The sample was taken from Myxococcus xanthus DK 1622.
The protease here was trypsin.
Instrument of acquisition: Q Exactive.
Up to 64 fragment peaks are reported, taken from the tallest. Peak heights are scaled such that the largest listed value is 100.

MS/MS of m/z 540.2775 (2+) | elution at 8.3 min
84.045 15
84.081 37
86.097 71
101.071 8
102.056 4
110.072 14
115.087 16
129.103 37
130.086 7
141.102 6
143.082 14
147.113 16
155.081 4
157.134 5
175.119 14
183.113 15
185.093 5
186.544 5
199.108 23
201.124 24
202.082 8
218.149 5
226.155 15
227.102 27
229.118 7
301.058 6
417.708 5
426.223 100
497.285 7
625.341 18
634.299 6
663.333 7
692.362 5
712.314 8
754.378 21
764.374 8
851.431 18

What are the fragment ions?
- 84.05: immonium E-H2O
- 84.08: immonium K-NH3
- 86.10: immonium L/I
- 101.07: immonium Q
- 102.06: immonium E
- 110.07: immonium H
- 115.09: AA-CO internal
- 129.10: y1-H2O
- 130.09: y1-NH3
- 143.08: AA internal
- 147.11: y1
- 199.11: PE-CO internal
- 201.12: a2
- 218.15: y2
- 227.10: PE internal
- 229.12: b2
- 417.71: y8-NH3(2+)
- 426.22: y8(2+)
- 497.29: y5
- 625.34: y6
- 754.38: y7
- 851.43: y8

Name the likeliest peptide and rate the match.
LDPEQAAHAK
P(correct): 0.99